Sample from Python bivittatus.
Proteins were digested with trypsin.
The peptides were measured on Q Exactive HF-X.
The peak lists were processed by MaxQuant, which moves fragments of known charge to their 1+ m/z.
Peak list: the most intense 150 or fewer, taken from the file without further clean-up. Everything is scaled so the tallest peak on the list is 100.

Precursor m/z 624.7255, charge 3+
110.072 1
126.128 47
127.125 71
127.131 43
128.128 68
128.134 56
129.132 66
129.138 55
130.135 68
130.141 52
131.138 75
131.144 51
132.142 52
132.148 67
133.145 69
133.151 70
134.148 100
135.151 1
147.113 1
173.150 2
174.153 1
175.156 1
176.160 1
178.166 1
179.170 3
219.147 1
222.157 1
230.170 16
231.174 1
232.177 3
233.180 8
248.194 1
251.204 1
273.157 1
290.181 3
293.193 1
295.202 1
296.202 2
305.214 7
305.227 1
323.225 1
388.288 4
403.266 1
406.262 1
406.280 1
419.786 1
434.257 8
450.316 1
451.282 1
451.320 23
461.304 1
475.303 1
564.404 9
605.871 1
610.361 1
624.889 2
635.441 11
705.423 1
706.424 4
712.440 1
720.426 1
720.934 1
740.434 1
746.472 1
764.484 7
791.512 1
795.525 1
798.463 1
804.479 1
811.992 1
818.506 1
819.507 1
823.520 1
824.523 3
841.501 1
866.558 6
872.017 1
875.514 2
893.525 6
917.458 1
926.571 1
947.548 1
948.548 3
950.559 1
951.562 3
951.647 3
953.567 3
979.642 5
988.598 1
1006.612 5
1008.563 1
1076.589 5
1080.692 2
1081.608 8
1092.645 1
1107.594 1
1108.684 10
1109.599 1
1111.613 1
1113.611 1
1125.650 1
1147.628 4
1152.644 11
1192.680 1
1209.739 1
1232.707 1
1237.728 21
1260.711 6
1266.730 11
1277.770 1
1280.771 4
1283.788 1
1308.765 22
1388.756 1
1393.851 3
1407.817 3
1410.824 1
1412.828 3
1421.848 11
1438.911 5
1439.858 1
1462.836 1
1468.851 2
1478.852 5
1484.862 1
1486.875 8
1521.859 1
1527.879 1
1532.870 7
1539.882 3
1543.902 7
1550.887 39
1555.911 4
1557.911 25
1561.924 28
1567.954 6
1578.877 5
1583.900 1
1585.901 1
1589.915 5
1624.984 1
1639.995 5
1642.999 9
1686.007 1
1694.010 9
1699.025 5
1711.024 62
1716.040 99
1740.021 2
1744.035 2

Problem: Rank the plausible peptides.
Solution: [+304.2071]-EK[+304.2071]LEEAIK[+304.2071] - secure

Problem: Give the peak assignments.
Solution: y1 (451.320); y2 (564.404); y3 (635.441); y4 (764.484); y5 (893.525); y6 (1006.612); y7 (1438.911); b1 (434.257); b2 (866.558); b3 (979.642); b4 (1108.684); b5 (1237.728); b6 (1308.765); b7 (1421.848); y4-H2O (746.472); y5-H2O (875.514); y6-H2O (988.598); b5-H2O(2+) (610.361); a1 (406.262); a3 (951.647); a4 (1080.692); a5 (1209.739); a6 (1280.771); a7 (1393.851); internal K[+304.2071]LEE (804.479); cleaved tag (305.214); reporter (126.128); reporter (127.125); reporter (127.131); reporter (128.128); reporter (128.134); reporter (129.132); reporter (129.138); reporter (130.135); reporter (130.141); reporter (131.138); reporter (131.144); reporter (132.142); reporter (132.148); reporter (133.145); reporter (133.151); reporter (134.148); reporter (135.151)

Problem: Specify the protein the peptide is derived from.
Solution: Thioredoxin (LOC103050052, A0A9F2NHI8), residues 154 to 161.

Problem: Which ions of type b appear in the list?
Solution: b1, b2, b3, b4, b5, b6 and b7.

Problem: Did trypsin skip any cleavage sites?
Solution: 1 left uncut: after K2.